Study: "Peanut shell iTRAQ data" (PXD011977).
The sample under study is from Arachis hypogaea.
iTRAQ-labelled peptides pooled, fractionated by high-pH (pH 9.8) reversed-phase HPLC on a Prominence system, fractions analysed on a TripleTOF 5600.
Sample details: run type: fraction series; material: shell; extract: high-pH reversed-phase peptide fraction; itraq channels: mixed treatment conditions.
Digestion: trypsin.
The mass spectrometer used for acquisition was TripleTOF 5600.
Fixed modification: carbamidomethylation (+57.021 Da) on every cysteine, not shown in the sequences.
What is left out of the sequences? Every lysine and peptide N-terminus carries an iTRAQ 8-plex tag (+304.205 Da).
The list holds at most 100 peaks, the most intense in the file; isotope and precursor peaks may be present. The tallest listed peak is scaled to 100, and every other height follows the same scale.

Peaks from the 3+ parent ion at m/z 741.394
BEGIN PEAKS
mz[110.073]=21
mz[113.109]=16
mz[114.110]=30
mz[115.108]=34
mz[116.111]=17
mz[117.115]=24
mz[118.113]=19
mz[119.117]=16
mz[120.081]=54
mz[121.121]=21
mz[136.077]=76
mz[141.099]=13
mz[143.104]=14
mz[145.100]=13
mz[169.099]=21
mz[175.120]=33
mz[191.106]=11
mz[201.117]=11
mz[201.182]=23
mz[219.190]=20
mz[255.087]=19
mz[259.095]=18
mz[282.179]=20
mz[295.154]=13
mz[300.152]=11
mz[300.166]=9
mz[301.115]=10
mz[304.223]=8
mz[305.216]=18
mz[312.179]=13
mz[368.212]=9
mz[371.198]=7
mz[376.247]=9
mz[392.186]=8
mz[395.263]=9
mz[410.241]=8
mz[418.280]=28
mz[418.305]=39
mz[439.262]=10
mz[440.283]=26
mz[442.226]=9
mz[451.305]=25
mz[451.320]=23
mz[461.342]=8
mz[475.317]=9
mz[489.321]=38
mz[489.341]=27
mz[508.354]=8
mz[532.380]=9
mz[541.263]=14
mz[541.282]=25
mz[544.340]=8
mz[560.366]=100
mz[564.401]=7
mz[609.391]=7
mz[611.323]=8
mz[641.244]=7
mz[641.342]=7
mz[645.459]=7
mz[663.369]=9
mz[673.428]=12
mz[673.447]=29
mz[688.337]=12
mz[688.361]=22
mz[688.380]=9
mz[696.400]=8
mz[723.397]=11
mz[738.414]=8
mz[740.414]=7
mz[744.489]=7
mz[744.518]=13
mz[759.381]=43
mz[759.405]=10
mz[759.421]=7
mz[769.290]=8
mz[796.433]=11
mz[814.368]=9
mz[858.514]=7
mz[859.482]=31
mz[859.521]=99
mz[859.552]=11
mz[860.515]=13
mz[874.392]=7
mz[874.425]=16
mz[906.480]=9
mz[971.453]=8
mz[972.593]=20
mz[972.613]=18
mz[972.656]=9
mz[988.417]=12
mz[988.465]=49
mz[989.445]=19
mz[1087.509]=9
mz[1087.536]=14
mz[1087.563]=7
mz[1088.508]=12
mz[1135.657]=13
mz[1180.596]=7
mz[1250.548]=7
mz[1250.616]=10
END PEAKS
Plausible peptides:
1. LAALADLYVNDAFGTAHR | firm
Molecular formula: C93[13C]7H156N27[15N]O29; Intensity explained: 52%; Bond coverage: 15 of 17; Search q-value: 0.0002; Observed mass: 2221.160 Da; Order not shown by the fragments: G14-A16
Fragment matches: 175.120 y1; 312.179 y2; 541.282 y5; 688.361 y6; 759.381 y7; 874.425 y8; 988.465 y9; 1087.536 y10; 1250.616 y11; 418.305 b1; 489.341 b2; 560.366 b3; 673.447 b4; 744.489 b5; 859.521 b6; 972.613 b7; 1135.657 b8; 295.154 y2-NH3; 371.198 y7-H2O^2+; 971.453 y9-NH3; 461.342 a2; 532.380 a3; 645.459 a4; 301.115 NDA internal; 392.186 DLY internal; 110.073 immonium H; 136.077 immonium Y; 305.216 intact tag; 113.109 reporter ion; 114.110 reporter ion; 115.108 reporter ion; 116.111 reporter ion; 117.115 reporter ion; 118.113 reporter ion; 119.117 reporter ion; 121.121 reporter ion